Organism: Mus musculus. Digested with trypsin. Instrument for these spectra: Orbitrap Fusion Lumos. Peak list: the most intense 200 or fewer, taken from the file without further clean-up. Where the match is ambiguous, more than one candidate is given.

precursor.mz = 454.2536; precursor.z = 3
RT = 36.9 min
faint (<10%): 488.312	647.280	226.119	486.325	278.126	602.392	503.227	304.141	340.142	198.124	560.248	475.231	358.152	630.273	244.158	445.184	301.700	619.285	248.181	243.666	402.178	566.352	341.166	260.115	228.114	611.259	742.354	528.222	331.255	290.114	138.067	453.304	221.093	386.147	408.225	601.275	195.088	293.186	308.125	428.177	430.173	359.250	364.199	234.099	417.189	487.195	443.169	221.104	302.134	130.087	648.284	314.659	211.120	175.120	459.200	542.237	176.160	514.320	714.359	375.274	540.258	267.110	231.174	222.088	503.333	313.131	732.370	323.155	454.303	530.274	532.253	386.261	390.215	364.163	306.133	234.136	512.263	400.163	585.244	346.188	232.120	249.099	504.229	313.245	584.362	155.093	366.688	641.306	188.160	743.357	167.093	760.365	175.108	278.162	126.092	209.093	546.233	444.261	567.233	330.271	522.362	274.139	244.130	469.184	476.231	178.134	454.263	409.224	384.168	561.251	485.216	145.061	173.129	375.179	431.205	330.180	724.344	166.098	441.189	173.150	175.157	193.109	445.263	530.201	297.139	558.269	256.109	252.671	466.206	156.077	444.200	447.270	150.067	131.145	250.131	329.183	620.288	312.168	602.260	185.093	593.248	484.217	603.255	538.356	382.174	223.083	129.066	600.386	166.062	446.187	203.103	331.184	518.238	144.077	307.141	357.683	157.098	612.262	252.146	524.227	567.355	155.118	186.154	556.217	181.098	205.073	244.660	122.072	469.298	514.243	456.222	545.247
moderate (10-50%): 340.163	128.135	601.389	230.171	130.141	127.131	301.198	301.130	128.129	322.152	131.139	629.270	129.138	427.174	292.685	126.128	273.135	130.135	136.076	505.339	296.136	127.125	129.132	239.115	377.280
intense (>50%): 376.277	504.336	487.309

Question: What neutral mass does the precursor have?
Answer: Take the m/z, subtract 1.00728, multiply what remains by 3, and you get 1359.739 Da.

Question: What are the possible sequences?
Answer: TTHYGSLPQK(+229.16)
Probability: 0.95

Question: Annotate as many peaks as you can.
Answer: 126.128 tag reporter | 127.125 tag reporter | 127.131 tag reporter | 128.129 tag reporter | 128.135 tag reporter | 129.132 tag reporter | 129.138 tag reporter | 130.135 tag reporter | 130.141 tag reporter | 131.139 tag reporter | 131.145 tag reporter | 136.076 imm Y | 145.061 int GS | 175.108 a2 | 185.093 b2-H2O | 198.124 int PQ-CO | 203.103 b2 | 211.120 int TH-CO | 221.093 int YG | 221.104 int TH-H2O | 226.119 int PQ | 230.171 cleaved tag | 231.174 cleaved tag isotope | 239.115 int TH | 244.158 y2-NH3++ | 244.660 y2-NH3++ isotope | 252.671 y2++ | 273.135 int HY-CO | 274.139 int HY-CO isotope | 290.114 int YGS-H2O | 292.685 y3-NH3++ | 293.186 y3-NH3++ isotope | 301.130 int HY | 301.198 y3++ | 301.700 y3++ isotope | 302.134 int HY isotope | 308.125 int YGS | 312.168 a3 | 322.152 b3-H2O | 323.155 b3-H2O isotope | 340.163 b3 | 341.166 b3 isotope | 358.152 int HYG | 359.250 y1-NH3 | 376.277 y1 | 377.280 y1 isotope | 384.168 int THY-H2O | 402.178 int THY | 445.184 int HYGS | 446.187 int HYGS isotope | 459.200 int THYG | 475.231 a4 | 476.231 a4 isotope | 485.216 b4-H2O | 486.325 y2-H2O | 487.309 y2-NH3 | 488.312 y2-NH3 isotope | 503.227 b4 | 504.229 b4 isotope | 504.336 y2 | 505.339 y2 isotope | 532.253 a5 | 542.237 b5-H2O | 560.248 b5 | 561.251 b5 isotope | 584.362 y3-NH3 | 601.389 y3 | 602.392 y3 isotope | 619.285 a6 | 620.288 a6 isotope | 629.270 b6-H2O | 630.273 b6-H2O isotope | 647.280 b6 | 648.284 b6 isotope | 732.370 a7 | 742.354 b7-H2O | 743.357 b7-H2O isotope | 760.365 b7

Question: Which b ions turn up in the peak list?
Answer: b2, b3, b4, b5, b6 and b7.

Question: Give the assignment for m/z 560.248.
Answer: m/z 560.248 is due to b5, that is, the first 5 residues (TTHYG), charge 1+.

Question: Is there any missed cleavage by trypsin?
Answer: There are none.

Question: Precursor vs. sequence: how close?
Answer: Computed m/z 454.2523, giving +2.9 ppm error.